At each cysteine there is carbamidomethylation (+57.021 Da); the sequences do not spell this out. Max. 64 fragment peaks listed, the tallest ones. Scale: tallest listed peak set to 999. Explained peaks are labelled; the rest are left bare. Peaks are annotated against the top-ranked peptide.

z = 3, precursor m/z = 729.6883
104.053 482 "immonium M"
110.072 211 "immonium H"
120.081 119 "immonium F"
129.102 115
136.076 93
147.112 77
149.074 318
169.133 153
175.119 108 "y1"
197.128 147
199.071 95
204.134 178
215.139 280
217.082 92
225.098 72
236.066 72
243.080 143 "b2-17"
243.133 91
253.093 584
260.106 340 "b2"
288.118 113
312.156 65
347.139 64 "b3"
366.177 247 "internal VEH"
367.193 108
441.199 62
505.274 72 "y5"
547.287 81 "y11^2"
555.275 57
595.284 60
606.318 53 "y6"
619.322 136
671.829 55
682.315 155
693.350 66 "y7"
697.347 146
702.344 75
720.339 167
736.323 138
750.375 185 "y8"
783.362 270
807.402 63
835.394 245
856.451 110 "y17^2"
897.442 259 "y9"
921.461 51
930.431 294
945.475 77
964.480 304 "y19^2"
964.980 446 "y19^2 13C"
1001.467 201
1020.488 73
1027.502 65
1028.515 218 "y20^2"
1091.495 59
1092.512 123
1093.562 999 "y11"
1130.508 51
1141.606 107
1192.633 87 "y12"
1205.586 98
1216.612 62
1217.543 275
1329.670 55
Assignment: MQSEGPVEHVPVFGSTSGSVR [near certain]
PTMs: none
Elemental formula: C93H147N27O32S
Monoisotopic mass: 2186.0426 Da
Mass error: +0.2 ppm
Species: Homo sapiens

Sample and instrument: The sample derives from Homo sapiens. Sample conditions: method: Q Exactive, LC-MS/MS. Tandem mass spectra were obtained by HCD.